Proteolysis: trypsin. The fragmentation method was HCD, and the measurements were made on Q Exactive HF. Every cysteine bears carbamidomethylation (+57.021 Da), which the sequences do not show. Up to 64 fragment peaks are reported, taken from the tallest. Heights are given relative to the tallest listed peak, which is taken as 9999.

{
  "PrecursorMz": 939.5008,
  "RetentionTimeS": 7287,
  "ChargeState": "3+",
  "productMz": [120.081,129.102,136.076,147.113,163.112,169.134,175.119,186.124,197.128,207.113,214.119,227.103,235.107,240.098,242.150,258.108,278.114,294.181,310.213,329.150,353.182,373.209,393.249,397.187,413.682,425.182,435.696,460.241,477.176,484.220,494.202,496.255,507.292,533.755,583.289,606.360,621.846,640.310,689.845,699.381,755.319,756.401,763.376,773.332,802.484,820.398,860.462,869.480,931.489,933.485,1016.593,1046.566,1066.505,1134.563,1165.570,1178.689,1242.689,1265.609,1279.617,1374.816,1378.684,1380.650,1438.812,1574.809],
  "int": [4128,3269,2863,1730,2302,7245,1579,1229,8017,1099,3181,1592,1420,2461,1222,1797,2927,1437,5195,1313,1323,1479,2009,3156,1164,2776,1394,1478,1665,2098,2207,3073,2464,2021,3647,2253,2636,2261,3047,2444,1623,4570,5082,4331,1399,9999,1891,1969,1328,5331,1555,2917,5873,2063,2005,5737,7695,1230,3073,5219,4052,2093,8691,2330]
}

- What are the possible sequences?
  DSDKPETPPVVNVPVPVLIGPISGM(+15.99)SR (near certain, 98%)

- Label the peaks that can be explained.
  [(169.134, "int(PV-28)"), (175.119, "y1"), (186.124, "int(VN-28)"), (197.128, "int(PV)"), (214.119, "int(VN)"), (227.103, "int(PE)"), (294.181, "int(PPV)"), (310.213, "int(PVL)"), (393.249, "int(PPVV)"), (435.696, "b8^2"), (484.220, "b9^2"), (507.292, "int(PPVVN)"), (533.755, "b10^2"), (583.289, "b11^2"), (606.360, "int(PPVVNV)"), (621.846, "y12^2"), (640.310, "b12^2"), (689.845, "b13^2"), (699.381, "y7-64"), (755.319, "b7-18"), (756.401, "y8-64"), (763.376, "y7"), (773.332, "b7"), (820.398, "y8"), (869.480, "y9-64"), (933.485, "y9"), (1046.566, "y10"), (1066.505, "b10"), (1165.570, "b11"), (1178.689, "y12-64"), (1242.689, "y12"), (1279.617, "b12"), (1374.816, "y14-64"), (1378.684, "b13"), (1438.812, "y14"), (1574.809, "b15")]

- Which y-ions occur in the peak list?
  y1, y7, y8, y9, y10, y12 and y14.

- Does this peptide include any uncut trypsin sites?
  None.

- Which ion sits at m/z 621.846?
  Identity of m/z 621.846: y12^2 - the last 12 residues (PVLIGPISGMSR), charge 2+.

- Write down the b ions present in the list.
  b7, b8, b9, b10, b11, b12, b13 and b15.